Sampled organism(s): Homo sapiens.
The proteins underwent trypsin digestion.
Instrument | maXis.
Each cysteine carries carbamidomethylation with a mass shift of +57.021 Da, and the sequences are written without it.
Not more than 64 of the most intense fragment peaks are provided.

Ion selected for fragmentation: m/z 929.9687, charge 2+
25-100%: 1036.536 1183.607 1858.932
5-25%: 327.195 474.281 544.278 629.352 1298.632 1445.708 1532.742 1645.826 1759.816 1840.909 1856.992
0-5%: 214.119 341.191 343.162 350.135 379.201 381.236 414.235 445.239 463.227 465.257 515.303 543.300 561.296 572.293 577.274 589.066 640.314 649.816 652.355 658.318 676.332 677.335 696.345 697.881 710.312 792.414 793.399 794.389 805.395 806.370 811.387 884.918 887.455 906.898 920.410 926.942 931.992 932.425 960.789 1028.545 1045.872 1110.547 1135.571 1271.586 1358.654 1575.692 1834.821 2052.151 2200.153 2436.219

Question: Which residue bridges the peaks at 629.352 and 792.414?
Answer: The difference is 163.062, which corresponds to tyrosine (Y), residue mass 163.063.

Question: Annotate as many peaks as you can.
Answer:
629.35	y(5)
792.41	y(6)
1036.54	y(8)
1183.61	y(9)
1298.63	y(10)
649.82	y(10)++
1445.71	y(11)
1532.74	y(12)
1645.83	y(13)
214.12	b(2)
414.24	b(4)
561.30	b(5)
676.33	b(6)
543.30	b(5)-H2O
544.28	b(5)-NH3
658.32	b(6)-H2O
805.40	b(7)-H2O
806.37	b(7)-NH3
1858.93	parent
350.14	internal SFD

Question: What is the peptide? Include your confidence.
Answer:
- VNLSFDFPFYGHFLR (0.99)

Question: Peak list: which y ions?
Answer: y5, y6, y8, y9, y10, y11, y12 and y13.

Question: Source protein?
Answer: Plexin domain-containing protein 2 (PLXDC2, Q6UX71), residues 159 to 173.